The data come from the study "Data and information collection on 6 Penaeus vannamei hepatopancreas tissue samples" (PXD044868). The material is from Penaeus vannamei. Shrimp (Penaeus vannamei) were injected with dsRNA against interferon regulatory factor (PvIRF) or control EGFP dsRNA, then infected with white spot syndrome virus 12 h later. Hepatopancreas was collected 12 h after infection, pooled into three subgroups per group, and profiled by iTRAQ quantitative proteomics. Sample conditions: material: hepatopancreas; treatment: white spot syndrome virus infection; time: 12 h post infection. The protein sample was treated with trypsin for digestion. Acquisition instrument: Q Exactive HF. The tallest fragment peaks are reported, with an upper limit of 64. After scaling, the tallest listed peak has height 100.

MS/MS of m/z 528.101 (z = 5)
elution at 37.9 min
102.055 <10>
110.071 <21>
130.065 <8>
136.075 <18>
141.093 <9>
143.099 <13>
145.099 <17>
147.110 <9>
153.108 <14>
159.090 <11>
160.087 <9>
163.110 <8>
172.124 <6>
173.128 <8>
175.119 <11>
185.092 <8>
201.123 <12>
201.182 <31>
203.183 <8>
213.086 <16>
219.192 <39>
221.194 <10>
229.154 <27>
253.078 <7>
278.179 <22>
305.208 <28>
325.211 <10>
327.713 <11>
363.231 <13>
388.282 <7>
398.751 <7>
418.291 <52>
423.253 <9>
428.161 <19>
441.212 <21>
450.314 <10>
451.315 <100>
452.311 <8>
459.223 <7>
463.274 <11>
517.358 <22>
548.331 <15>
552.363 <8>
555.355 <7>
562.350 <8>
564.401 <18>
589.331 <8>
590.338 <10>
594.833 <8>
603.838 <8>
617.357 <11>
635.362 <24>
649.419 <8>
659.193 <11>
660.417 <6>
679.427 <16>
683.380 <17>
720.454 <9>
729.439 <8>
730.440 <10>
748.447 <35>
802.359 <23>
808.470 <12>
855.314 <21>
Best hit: [iTRAQ8plex]-LHVAAEWDK[iTRAQ8plex]DVDPTK[iTRAQ8plex]
Reliability: 99%
PTMs: an iTRAQ 8-plex tag on the N-terminus, an iTRAQ 8-plex tag on K9 and an iTRAQ 8-plex tag on K15
Chemical formula: C98[13C]21H190N29[15N]3O34
Monoisotopic mass: 2635.4738 Da
Matched intensity: 33%
Bonds covered: 9 of 14
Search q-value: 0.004
Observed mass: 2635.469 Da
Residues the ladder does not order: W7-D12
Ions assigned: imm. E 102.055 | imm. H 110.071 | imm. W 159.090 | b2^2 278.179 | cleaved tag 305.208 | y3^2 325.211 | b3^2 327.713 | b4^2 363.231 | b5^2 398.751 | b1 418.291 | y5-H2O^2 423.253 | y1 451.315 | b6^2 463.274 | y2 552.363 | b2 555.355 | y3 649.419